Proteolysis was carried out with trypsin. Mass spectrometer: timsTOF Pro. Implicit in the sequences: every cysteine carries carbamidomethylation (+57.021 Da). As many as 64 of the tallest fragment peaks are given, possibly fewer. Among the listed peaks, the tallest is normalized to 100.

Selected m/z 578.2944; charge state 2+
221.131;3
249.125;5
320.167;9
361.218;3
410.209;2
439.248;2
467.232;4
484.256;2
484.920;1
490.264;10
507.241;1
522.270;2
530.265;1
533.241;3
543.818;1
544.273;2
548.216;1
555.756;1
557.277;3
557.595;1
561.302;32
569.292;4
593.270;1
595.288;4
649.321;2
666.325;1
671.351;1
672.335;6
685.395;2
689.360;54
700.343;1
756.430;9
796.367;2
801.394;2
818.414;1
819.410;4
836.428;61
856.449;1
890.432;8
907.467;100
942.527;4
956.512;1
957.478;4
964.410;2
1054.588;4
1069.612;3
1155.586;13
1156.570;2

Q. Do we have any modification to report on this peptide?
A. None.

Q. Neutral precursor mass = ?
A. 1154.574 Da, i.e. (m/z − 1.00728) × 2.

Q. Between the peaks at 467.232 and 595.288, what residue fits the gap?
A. For a gap of 128.056, the match is glutamine (Q), with residue mass 128.059.

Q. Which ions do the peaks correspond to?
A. 361.218 (y3); 490.264 (y4); 561.302 (y5); 689.360 (y6); 836.428 (y7); 907.467 (y8); 249.125 (b2); 467.232 (b4); 595.288 (b5); 666.325 (b6); 544.273 (y5-NH3); 671.351 (y6-H2O); 672.335 (y6-NH3); 818.414 (y7-H2O); 819.410 (y7-NH3); 410.209 (y7-NH3++); 890.432 (y8-NH3); 221.131 (a2); 569.292 (precursor-H2O++); 1155.586 (precursor)

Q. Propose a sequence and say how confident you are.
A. TFAFQAEVSR [99%]